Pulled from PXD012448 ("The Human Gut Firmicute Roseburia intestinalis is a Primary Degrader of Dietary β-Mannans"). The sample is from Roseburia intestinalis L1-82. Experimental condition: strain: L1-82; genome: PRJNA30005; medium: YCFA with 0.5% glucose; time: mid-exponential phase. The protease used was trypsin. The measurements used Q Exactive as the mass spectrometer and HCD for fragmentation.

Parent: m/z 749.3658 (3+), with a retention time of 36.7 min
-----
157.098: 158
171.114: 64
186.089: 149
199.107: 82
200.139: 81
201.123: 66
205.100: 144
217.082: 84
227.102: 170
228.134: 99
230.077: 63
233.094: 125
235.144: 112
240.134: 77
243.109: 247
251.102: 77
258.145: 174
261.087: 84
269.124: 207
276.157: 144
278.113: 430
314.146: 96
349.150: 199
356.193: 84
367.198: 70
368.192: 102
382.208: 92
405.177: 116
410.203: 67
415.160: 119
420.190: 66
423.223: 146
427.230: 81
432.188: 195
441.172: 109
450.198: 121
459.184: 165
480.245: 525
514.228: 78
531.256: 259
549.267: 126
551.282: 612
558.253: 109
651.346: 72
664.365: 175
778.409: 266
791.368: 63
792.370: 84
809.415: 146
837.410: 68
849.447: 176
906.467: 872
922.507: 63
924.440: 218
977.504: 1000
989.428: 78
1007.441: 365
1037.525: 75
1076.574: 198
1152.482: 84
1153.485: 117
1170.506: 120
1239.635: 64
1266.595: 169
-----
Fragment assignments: 276.16: y2 +EK | 423.22: y3 +F | 480.25: y4 +G | 551.28: y5 +A | 664.37: y6 +I | 778.41: y7 +N | 849.45: y8 +A | 906.47: y9 +G | 977.50: y10 +A | 1076.57: y11 +V | 1239.64: y12 +Y | 278.11: b2 +YN | 349.15: b3 +A | 450.20: b4 +T | 549.27: b5 +V | 791.37: b8 +GGQ | 1007.44: b10 +TD | 1170.51: b11 +Y | 258.15: y2-H2O | 261.09: b2-NH3 | 432.19: b4-H2O | 531.26: b5-H2O | 989.43: b10-H2O | 1153.49: b11-NH3 | 157.10: int(VG) | 171.11: int(VA) | 186.09: int(NA) | 200.14: int(NI-CO) | 201.12: int(TV) | 217.08: int(TD) | 228.13: int(NI) | 243.11: int(GGQ) | 314.15: int(AGAN) | 356.19: int(GANI) | 405.18: int(AGFE)
Proposed sequence: YNATVGGQTDYVAGANIAGFEK (99%)
Modifications: none
Precursor mass error: +4.6 ppm
Matched intensity: 71%
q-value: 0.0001
Protein match: Glutamate dehydrogenase (gdh, C7G5J4)
Location: 420-441
Protein's organism: Roseburia intestinalis
Observed mass: 2245.076 Da
Order not fixed by the main ion series: Y1-N2, G6-Q8, T9-D10, E21-K22